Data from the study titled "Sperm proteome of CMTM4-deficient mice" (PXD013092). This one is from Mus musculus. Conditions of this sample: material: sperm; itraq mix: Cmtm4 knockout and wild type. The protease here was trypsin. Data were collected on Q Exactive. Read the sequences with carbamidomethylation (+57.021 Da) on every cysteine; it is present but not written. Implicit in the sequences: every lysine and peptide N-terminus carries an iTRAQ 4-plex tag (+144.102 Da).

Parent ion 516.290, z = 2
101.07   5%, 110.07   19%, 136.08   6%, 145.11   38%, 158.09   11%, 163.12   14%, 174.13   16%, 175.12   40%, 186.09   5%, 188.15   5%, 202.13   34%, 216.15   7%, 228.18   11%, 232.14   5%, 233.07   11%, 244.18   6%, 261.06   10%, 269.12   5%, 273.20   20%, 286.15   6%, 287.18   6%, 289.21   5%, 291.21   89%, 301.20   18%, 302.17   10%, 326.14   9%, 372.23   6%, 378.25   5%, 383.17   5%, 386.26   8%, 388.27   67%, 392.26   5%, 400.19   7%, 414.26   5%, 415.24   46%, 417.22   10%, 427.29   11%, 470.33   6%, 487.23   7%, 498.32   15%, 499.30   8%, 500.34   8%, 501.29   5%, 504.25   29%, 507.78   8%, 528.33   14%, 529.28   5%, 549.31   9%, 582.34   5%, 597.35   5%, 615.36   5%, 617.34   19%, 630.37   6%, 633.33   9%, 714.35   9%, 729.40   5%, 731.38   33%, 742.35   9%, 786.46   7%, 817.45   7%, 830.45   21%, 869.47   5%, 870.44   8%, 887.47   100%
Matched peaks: {"101.07": "Q immonium", "145.11": "cleaved tag", "158.09": "y1-NH3", "174.13": "a1", "175.12": "y1", "202.13": "b1", "273.20": "a2", "286.15": "y2-NH3", "301.20": "b2", "400.19": "y4-NH3", "415.24": "b3", "417.22": "y4", "487.23": "y5-NH3", "504.25": "y5", "507.78": "precursor-NH3^2", "528.33": "b4", "597.35": "b5-H2O", "615.36": "b5", "617.34": "y6", "714.35": "y7-NH3", "729.40": "b7", "731.38": "y7", "830.45": "y8"}
Rank 1: GVNLSGGQR (high, 99%)
PTMs: only the fixed ones; Formula: C39[13C]3H74N15[15N]O14; Intensity explained: 43%; Cleavages seen: 7 of 8; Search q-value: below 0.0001